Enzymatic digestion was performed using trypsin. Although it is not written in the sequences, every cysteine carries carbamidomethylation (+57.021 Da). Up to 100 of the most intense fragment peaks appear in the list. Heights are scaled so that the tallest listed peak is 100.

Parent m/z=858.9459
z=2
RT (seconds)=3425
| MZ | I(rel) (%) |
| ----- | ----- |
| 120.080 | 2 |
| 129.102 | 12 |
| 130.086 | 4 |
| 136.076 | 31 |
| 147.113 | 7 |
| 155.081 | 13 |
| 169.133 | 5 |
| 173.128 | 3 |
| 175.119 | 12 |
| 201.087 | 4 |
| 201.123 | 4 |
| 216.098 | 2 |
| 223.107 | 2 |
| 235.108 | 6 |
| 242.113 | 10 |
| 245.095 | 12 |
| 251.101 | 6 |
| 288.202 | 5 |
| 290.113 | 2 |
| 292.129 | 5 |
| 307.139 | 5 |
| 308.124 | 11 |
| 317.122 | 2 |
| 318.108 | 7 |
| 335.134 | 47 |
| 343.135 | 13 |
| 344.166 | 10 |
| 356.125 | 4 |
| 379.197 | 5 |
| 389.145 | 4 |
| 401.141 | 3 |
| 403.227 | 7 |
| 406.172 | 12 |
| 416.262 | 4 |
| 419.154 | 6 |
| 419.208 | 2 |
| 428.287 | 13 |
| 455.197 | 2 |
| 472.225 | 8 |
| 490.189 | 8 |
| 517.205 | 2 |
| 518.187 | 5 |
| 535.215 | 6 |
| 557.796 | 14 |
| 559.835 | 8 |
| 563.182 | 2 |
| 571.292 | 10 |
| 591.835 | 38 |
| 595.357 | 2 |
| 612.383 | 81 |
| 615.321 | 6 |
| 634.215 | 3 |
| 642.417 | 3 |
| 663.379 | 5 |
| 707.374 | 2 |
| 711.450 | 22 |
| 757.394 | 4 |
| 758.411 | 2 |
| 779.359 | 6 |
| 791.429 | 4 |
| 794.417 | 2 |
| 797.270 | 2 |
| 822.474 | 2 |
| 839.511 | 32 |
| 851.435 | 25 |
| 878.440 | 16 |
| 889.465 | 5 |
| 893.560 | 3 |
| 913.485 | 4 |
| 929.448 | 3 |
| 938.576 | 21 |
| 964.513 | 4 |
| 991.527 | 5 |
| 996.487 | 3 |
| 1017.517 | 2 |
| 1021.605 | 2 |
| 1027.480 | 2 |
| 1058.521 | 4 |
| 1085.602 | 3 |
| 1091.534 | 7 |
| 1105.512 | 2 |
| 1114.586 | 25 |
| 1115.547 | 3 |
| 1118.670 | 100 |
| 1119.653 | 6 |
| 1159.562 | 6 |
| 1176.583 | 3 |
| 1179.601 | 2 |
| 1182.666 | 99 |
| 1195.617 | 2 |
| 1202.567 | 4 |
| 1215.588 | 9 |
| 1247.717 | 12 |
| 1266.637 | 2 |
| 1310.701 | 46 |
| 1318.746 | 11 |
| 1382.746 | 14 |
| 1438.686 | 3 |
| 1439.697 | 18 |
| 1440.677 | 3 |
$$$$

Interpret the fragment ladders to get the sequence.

Precursor m/z = 858.9459, charge = 2+, neutral mass = 1715.877 Da.

We read the y series from the C-terminus, starting from water plus a proton (19.018):
y1 175.119: +156.101 = R
y2 288.202: +113.083 = L/I
y3 416.262: +128.060 = Q
y5 612.383: +196.121 = possibly P + V
y6 711.450: +99.067 = V
y7 839.511: +128.061 = Q
y8 938.576: +99.065 = V
y9 1085.602: +147.026 = M(+15.99)
y10 1182.666: +97.064 = P
y12 1382.746: +200.080 = possibly A + E
Subtracting the last y ion from MH+: 334.14 = an open gap

Take a proton (1.007) as the start and read the b series from the N-terminus:
b 335.134: +334.127 = an open gap
b 406.172: +71.038 = A
b 535.215: +129.043 = E

Reading, N- to C-terminus: {334.127}AEPM(ox)VQV{196.121}QLR (unresolved stretches are given as masses). Leu and Ile weigh the same, so both are written L.

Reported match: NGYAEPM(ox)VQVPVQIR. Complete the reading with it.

- NGY: calculated 334.128, observed 334.127
- PV: calculated 196.121, observed 196.121
Its calculated mass is 1715.866 Da, and the precursor gives 1715.877.

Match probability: 0.90
Peak annotations: 175.119 y1 | 288.202 y2 | 416.262 y3 | 612.383 y5 | 711.450 y6 | 839.511 y7 | 938.576 y8 | 1085.602 y9 | 1182.666 y10 | 591.835 y10^2 | 1382.746 y12 | 335.134 b3 | 406.172 b4 | 535.215 b5 | 595.357 y5-NH3 | 822.474 y7-NH3 | 1118.670 y10-CH4SO | 559.835 y10-CH4SO^2 | 1247.717 y11-CH4SO | 1318.746 y12-CH4SO | 317.122 b3-H2O | 318.108 b3-NH3 | 389.145 b4-NH3 | 517.205 b5-H2O | 518.187 b5-NH3 | 307.139 a3 | 201.087 internal AE | 235.108 internal YA | 245.095 internal PM(ox) | 292.129 internal GYA | 344.166 internal PM(ox)V | 472.225 internal PM(ox)VQ | 571.292 internal PM(ox)VQV | 136.076 imm(Y)